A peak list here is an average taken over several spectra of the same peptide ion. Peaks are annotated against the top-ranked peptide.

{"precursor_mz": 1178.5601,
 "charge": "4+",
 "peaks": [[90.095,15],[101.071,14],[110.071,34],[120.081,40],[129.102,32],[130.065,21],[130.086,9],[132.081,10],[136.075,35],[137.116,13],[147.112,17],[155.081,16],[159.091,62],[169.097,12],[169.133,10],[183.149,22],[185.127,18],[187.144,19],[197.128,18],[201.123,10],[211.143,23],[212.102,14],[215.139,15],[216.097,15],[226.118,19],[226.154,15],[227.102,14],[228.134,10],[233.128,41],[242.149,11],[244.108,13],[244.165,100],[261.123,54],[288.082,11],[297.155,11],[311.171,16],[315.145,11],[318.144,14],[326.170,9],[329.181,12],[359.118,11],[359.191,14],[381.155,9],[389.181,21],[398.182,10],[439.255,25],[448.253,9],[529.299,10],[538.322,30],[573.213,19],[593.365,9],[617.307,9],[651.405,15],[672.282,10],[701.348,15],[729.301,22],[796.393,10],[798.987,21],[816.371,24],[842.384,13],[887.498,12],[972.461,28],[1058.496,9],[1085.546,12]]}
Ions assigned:
  147.11 y1 +K
  244.17 y2 +P
  359.19 y3 +D
  529.30 y5 +AV
  701.35 y7 +GD
  816.37 y8 +N(+0.98)
  972.46 y10 +GV
  1085.55 y11 +I
  215.14 b2 +LT
  329.18 b3 +N
  129.10 y1-18
  130.09 y1-17
  226.15 y2-18
  197.13 b2-18
  311.17 b3-18
  187.14 a2
  242.15 int. AIG
  288.08 int. N(+0.98)GD
  315.15 int. WGA
  326.17 int. LDP
  359.12 int. N(+0.98)GDA
  617.31 int. PYIWG
  120.08 Imm-F
  136.08 Imm-Y
  159.09 Imm-W
Possible identities:
1) LTNFSN(+0.98)LDPDMLNKPFDPNNDYSIPYIWGATAIGVN(+0.98)GDAVDPK (confidence 15%)
2) LTNFSNLDPDMLN(+0.98)KPFDPNNDYSIPYIWGATAIGVN(+0.98)GDAVDPK (confidence 15%)
3) LTNFSNLDPDMLNKPFDPNN(+0.98)DYSIPYIWGATAIGVN(+0.98)GDAVDPK (confidence 15%)
4) LTNFSNLDPDMLNKPFDPN(+0.98)NDYSIPYIWGATAIGVN(+0.98)GDAVDPK (confidence 15%)
The site of the modification is ambiguous.

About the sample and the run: The specimen is from Escherichia coli. Fragmented using HCD.